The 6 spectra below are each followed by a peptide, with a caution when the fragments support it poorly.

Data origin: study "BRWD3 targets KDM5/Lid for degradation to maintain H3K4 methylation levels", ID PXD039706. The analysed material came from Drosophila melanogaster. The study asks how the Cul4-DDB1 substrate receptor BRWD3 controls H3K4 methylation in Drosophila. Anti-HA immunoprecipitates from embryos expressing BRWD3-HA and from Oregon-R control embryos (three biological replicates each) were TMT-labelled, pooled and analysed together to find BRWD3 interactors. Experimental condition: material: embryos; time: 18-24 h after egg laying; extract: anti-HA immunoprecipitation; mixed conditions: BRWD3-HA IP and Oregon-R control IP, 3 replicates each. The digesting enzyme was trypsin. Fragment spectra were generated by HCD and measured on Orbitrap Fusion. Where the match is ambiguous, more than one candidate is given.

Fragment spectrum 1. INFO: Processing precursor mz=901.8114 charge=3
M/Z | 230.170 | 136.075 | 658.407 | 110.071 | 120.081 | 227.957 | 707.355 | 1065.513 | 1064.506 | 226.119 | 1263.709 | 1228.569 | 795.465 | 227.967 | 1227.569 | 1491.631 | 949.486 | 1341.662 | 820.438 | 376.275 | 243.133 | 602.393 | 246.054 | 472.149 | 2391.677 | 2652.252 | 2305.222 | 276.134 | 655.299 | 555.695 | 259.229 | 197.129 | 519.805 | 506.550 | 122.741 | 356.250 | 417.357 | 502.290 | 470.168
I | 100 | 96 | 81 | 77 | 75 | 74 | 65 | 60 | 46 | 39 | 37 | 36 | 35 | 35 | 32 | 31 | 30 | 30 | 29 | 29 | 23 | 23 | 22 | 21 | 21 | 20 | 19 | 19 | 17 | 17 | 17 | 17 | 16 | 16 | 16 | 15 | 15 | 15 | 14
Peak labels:
376.275: y1
658.407: y4
795.465: y5
707.355: b4
820.438: b5
949.486: b6
1064.506: b7
1227.569: b8
197.129: internal-VP
226.119: internal-PQ
243.133: internal-IE
110.071: Imm-H
120.081: Imm-F
136.075: Imm-Y
230.170: intact tag
1065.513: b7 iso1
1228.569: b8 iso1
Shortlist: {"(+229.16)-DQSFIEDYLVPQLEHGPQK(+229.16) picked at isotope +2": "75%", "(+229.16)-DQSFIEDYLVPQ(+0.98)LEHGPQK(+229.16) picked at isotope +1": "15%"}
Deamidation and a 13C precursor both add about 1 Da.
Neutral mass: 2702.412 Da (M+2 peak)

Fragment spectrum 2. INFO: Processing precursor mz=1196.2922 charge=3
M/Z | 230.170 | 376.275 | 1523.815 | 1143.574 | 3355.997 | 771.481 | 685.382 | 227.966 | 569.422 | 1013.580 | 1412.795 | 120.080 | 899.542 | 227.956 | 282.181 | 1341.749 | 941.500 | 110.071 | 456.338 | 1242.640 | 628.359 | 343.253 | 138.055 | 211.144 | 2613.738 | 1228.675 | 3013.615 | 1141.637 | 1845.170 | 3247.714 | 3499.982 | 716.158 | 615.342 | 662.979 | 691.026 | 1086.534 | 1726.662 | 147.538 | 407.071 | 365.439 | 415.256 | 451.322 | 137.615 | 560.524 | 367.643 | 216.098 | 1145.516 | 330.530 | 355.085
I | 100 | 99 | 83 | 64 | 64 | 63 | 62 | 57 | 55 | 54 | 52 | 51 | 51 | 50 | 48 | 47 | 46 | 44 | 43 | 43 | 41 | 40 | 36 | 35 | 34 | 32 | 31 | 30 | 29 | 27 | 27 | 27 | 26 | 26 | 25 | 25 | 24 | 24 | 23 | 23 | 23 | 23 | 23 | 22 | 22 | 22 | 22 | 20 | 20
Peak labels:
376.275: y1
628.359: y3
685.382: y4
941.500: y6
1143.574: y8
1242.640: y9
1523.815: y12
343.253: b1
456.338: b2
569.422: b3
771.481: b5
899.542: b7
1013.580: b8
1141.637: b9
1228.675: b10
1341.749: b11
1412.795: b12
211.144: internal-PL
216.098: internal-QS
282.181: internal-PLA
110.071: Imm-H
120.080: Imm-F
230.170: intact tag
Shortlist: {"(+229.16)-LLLSN(+0.98)GANQSLATEDGFTPLAVAMQQGHDK(+229.16) picked at isotope +1": "90%"}
PTMs: a TMT 6/10/11-plex tag on the N-terminus, deamidation on N5 and a TMT 6/10/11-plex tag on K30
Molecular formula: C150[13C]8H255N39[15N]2O51S
Neutral mass: 3585.855 Da (M+1 peak)

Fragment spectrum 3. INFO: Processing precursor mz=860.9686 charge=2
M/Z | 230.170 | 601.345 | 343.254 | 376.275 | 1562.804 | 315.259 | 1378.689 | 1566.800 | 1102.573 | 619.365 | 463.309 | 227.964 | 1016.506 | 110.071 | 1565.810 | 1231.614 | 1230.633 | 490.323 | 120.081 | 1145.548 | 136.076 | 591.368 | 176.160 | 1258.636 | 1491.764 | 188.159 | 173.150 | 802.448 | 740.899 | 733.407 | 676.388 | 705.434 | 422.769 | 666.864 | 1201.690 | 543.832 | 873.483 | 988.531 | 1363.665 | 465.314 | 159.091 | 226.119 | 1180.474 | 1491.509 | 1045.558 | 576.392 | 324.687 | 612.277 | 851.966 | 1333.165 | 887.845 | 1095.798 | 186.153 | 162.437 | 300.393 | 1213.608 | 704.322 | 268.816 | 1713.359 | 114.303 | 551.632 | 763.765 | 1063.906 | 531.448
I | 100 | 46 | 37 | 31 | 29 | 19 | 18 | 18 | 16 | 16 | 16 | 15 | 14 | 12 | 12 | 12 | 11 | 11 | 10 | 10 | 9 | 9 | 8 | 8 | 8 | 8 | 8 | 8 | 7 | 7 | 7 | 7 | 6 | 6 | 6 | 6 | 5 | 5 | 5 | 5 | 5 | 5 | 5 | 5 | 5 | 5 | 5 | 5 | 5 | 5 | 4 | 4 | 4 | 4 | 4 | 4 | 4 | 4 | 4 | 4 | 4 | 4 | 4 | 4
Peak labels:
376.275: y1
463.309: y2
576.392: y3
705.434: y4
802.448: y5
988.531: y6
1045.558: y7
1102.573: y8
1231.614: y9
1378.689: y10
343.254: b1
490.323: b2
619.365: b3
676.388: b4
733.407: b5
1016.506: b7
1145.548: b8
1258.636: b9
1213.608: y9-H2O
315.259: a1
591.368: a3
1230.633: a9
851.966: parent-H2O++
120.081: Imm-F
159.091: Imm-W
230.170: intact tag
Shortlist: {"(+229.16)-LFEGGWD(-18.01)EISK(+229.16)": "90%"}
PTMs: a TMT 6/10/11-plex tag on the N-terminus, dehydration on D7 and a TMT 6/10/11-plex tag on K11
Molecular formula: C75[13C]8H123N15[15N]2O22
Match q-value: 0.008
Neutral mass: 1719.923 Da

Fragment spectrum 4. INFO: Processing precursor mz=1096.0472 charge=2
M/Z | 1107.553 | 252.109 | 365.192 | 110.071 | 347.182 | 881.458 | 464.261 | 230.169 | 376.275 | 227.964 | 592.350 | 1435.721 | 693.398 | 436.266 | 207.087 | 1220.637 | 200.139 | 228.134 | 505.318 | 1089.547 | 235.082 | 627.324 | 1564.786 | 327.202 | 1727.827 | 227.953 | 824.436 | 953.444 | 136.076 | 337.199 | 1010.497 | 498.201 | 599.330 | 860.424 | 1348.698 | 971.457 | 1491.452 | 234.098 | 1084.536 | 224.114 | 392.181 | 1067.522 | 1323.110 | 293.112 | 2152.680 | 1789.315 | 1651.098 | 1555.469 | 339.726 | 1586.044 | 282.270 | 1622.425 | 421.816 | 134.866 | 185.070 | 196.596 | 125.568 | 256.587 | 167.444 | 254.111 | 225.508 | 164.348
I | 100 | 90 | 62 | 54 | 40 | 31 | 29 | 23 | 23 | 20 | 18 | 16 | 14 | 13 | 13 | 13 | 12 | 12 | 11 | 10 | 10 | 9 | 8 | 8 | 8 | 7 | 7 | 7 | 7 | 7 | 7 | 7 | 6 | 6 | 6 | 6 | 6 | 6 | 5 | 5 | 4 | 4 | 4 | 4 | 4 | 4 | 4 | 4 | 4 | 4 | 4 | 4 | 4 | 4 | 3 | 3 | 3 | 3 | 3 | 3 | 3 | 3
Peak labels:
376.275: y1
505.318: y2
592.350: y3
693.398: y4
824.436: y5
881.458: y6
1010.497: y7
1107.553: y8
1220.637: y9
1348.698: y10
1435.721: y11
1727.827: y13
252.109: b2
365.192: b3
464.261: b4
627.324: b5
971.457: b8
1084.536: b9
1089.547: y8-H2O
234.098: b2-H2O
235.082: b2-NH3
347.182: b3-H2O
953.444: b8-H2O
1067.522: b9-NH3
224.114: a2
337.199: a3
436.266: a4
599.330: a5
200.139: internal-NI-CO
228.134: internal-NI
293.112: internal-YE
327.202: internal-NIV
392.181: internal-VYE
110.071: Imm-H
136.076: Imm-Y
230.169: intact tag
Shortlist: {"HNIVYESQLPEGMTSEK(+229.16)": "99%"}
PTMs: a TMT 6/10/11-plex tag on K17
Molecular formula: C92[13C]4H152N23[15N]O32S
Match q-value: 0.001
Neutral mass: 2190.080 Da

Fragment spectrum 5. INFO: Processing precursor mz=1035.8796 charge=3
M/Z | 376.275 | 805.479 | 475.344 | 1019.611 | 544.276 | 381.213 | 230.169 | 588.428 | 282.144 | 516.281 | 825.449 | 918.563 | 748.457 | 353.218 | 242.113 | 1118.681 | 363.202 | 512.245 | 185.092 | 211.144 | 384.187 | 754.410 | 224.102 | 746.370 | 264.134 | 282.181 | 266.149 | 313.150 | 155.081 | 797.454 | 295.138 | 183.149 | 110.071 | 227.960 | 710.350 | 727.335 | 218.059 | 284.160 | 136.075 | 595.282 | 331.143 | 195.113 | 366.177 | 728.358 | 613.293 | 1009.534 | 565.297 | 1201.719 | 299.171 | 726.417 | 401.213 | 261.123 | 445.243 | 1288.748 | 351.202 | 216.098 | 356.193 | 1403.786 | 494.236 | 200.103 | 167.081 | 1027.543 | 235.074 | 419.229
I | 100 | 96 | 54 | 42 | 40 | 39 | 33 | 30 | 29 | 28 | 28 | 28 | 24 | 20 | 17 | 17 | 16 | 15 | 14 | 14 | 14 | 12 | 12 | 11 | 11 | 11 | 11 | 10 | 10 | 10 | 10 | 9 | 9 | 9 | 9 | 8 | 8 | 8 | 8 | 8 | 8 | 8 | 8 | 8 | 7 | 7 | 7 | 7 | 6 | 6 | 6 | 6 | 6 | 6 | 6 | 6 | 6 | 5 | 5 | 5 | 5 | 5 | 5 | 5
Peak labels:
376.275: y1
475.344: y2
588.428: y3
748.457: y4
805.479: y5
918.563: y6
1019.611: y7
1118.681: y8
746.370: b7
1027.543: b10
185.092: b2-H2O
282.144: b3-H2O
565.297: b6-H2O
728.358: b7-H2O
1009.534: b10-H2O
183.149: internal-PL-CO
195.113: internal-PP
200.103: internal-AQ
211.144: internal-PL
216.098: internal-TN
218.059: internal-GC(+57.02)
242.113: internal-AP(+15.99)G
261.123: internal-YP
266.149: internal-PSV-H2O
282.181: internal-PLA
284.160: internal-PSV
331.143: internal-LGC(+57.02)
381.213: internal-PPSV
445.243: internal-YPLA
544.276: internal-PPSVY
136.075: Imm-Y
230.169: intact tag
Shortlist: {"TTPPSVYPLAP(+15.99)GSAAQTNSMVTLGC(+57.02)LVK(+229.16)": "65%", "TTPPSVYPLAPGSAAQTNSM(+15.99)VTLGC(+57.02)LVK(+229.16)": "25%"}
Positional isomers that this scan does not fully resolve.
Neutral mass: 3104.617 Da

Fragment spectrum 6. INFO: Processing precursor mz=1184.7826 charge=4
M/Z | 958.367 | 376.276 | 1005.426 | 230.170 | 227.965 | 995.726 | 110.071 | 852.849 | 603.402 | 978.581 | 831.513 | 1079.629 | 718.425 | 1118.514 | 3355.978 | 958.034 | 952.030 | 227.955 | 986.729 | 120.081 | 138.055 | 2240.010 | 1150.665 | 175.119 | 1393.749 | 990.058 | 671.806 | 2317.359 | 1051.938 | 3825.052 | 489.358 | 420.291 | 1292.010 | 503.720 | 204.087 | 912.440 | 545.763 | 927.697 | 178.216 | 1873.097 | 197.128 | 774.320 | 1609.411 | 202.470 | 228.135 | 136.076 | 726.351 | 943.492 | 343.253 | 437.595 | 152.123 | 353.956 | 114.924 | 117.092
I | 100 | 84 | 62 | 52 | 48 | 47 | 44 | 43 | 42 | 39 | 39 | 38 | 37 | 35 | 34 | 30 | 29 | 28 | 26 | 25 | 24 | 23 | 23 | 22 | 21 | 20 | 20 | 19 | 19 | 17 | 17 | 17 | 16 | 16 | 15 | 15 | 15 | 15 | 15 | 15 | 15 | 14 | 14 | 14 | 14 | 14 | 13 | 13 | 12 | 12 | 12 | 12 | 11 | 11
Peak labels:
376.276: y1
489.358: y2
603.402: y3
718.425: y4
831.513: y5
978.581: y6
1079.629: y7
1150.665: y8
1393.749: y10
1005.426: b6
1118.514: b7
671.806: b9++
852.849: b12++
1292.010: b20++
958.034: b22+++
995.726: b23+++
228.135: internal-LN
110.071: Imm-H
120.081: Imm-F
230.170: intact tag
958.367: b22+++ iso1
Shortlist: {"(+229.16)-TC(+57.02)HFDDIHSSC(+57.02)DGPQDHDDNC(+57.02)ELMLLNEATFLDNLK(+229.16) picked at isotope +1": "55%", "(+229.16)-TC(+57.02)HFDDIHSSC(+57.02)DGPQDHDDN(+0.98)C(+57.02)ELMLLNEATFLDNLK(+229.16)": "15%", "(+229.16)-TC(+57.02)HFDDIHSSC(+57.02)DGPQ(+0.98)DHDDNC(+57.02)ELMLLNEATFLDNLK(+229.16)": "10%", "(+229.16)-TC(+57.02)HFDDIHSSC(+57.02)DGPQDHDDNC(+57.02)ELMLLN(+0.98)EATFLDNLK(+229.16)": "5%"}
Deamidation and a 13C precursor both add about 1 Da.
Neutral mass: 4735.101 Da (M+1 peak)